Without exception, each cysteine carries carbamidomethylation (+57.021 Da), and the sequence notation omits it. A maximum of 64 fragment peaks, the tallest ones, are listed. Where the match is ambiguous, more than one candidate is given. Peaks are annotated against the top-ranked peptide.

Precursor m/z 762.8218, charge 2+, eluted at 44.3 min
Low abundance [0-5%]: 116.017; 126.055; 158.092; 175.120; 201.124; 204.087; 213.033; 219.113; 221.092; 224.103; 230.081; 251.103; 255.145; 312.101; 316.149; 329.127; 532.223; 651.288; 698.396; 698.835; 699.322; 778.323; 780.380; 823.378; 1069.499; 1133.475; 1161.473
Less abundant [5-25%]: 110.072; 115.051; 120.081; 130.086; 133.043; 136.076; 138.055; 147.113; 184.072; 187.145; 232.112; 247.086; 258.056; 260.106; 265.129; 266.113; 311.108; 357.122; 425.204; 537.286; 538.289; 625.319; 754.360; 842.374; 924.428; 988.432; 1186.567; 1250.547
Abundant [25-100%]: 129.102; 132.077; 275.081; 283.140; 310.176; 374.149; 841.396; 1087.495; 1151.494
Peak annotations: 147.113: y1 | 310.176: y2 | 425.204: y3 | 538.289: y4 | 625.319: y5 | 754.360: y6 | 841.396: y7 | 988.432: y8 | 1151.494: y9 | 1250.547: y10 | 275.081: b2 | 374.149: b3 | 129.102: y1-H2O | 130.086: y1-NH3 | 823.378: y7-H2O | 924.428: y8-CH4SO | 1087.495: y9-CH4SO | 1133.475: y9-H2O | 1186.567: y10-CH4SO | 258.056: b2-NH3 | 357.122: b3-NH3 | 247.086: a2 | 201.124: int. SL | 232.112: int. CV-CO | 260.106: int. CV | 311.108: int. YM(ox) | 316.149: int. SLD | 133.043: imm C(cam) | 136.076: imm Y
Match: NCVYM(ox)SESLDYK (confident)
Molecular formula: C64H97N15O24S2
Calculated monoisotopic mass: 1523.6272 Da
Error: +1.2 ppm
Intensity explained: 67%
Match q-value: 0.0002
Precursor neutral mass: 1523.629 Da
Order not shown by the fragments: N1-C2

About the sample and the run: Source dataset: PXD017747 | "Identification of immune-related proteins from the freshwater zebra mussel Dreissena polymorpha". Sample origin: Dreissena polymorpha. Protease for the digest: trypsin. Measurements were performed with Q Exactive HF as the instrument.